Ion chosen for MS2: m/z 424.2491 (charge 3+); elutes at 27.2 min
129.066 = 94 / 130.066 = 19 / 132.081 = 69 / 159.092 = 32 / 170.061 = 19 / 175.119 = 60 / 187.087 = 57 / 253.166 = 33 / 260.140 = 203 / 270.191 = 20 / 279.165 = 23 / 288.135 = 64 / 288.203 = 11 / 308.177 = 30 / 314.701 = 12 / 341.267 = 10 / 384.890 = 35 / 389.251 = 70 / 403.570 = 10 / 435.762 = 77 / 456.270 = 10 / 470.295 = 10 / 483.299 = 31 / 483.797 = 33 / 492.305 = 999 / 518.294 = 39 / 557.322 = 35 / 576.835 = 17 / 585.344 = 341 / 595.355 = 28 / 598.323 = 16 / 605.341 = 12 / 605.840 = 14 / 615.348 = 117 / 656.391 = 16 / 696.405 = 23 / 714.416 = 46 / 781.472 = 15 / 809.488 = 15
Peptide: TWLRVPETIR, probability 99%
Modifications: none
Observed mass: 1269.725 Da
Fragment assignments: [(492.305, "y8^2"), (585.344, "y9^2"), (260.140, "a2"), (615.348, "y5"), (435.762, "y7^2"), (389.251, "y3"), (288.135, "b2"), (175.119, "y1"), (714.416, "y6"), (518.294, "y4"), (557.322, "b4"), (483.797, "y8-H2O^2 iso1"), (159.092, "immonium W"), (483.299, "y8-H2O^2"), (308.177, "y5^2"), (279.165, "b4^2"), (696.405, "y6-H2O"), (270.191, "y2-H2O"), (576.835, "y9-NH3^2"), (656.391, "b5"), (598.323, "y5-NH3"), (288.203, "y2"), (456.270, "internal WLR")]

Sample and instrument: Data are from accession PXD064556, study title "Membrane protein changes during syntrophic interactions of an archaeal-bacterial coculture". The study's record names Nitratidesulfovibrio vulgaris str. Hildenborough and Methanococcus maripaludis S2. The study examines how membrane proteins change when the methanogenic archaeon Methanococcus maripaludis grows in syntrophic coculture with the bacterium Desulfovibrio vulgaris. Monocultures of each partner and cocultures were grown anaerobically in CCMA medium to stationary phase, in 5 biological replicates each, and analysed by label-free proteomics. Sample details: treatment: monoculture; material: whole cells; medium: CCMA medium, anaerobic, 37 °C; time: stationary phase. The digesting enzyme was trypsin. Instrument: Orbitrap Exploris 480 (fragmentation by HCD).